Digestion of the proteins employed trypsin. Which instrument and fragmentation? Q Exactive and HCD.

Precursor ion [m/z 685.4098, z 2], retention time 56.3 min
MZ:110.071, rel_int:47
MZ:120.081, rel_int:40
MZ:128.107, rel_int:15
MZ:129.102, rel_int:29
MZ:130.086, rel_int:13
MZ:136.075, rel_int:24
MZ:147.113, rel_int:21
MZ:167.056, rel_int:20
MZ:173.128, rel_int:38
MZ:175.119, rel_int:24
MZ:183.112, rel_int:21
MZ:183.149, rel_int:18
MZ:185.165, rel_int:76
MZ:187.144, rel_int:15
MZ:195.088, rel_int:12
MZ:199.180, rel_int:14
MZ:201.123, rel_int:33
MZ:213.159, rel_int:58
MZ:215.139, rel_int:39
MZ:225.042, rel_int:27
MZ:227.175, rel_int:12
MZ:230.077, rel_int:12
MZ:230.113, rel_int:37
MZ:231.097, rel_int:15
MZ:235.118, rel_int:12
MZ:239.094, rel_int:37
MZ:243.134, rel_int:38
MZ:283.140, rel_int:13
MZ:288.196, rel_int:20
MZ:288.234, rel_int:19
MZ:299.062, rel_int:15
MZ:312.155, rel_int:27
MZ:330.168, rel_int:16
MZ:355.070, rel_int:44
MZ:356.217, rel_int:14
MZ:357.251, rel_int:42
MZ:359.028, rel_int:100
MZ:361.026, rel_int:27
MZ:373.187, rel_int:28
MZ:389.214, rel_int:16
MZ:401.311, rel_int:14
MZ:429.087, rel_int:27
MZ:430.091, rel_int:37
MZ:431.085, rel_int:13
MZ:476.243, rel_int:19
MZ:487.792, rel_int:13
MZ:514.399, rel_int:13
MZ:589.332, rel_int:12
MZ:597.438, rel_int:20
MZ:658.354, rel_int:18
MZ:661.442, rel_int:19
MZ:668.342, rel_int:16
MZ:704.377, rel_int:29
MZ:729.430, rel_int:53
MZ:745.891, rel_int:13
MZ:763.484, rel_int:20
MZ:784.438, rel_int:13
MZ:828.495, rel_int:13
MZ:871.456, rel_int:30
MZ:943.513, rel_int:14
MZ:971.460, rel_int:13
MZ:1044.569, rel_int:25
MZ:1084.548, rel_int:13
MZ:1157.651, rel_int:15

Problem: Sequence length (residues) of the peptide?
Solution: Its length is 12 residues.

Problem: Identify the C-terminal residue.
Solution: K, lysine.

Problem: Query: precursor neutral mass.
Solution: Neutral mass = 2 × (m/z − 1.00728) = 1368.805 Da.

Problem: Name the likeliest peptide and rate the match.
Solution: LVITDVPFQPLK
Certainty: firm, 99%

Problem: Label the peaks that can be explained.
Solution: {"a2": 185.165, "b2": 213.159, "y6": 729.430, "y3": 357.251, "imm F": 120.081, "y1-H2O": 129.102, "internal-PFQ": 373.187, "internal-DVP": 312.155, "y9": 1044.569, "y1": 147.113, "y10": 1157.651, "y8": 943.513, "y1-NH3": 130.086, "y7": 828.495}

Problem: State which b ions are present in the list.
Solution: b2.

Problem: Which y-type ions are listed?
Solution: y1, y3, y6, y7, y8, y9 and y10.

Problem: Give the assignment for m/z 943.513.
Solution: Peak m/z 943.513 -> y8: the last 8 residues (DVPFQPLK), charge 1+.

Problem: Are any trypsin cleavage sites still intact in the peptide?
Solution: Missed cleavages: none.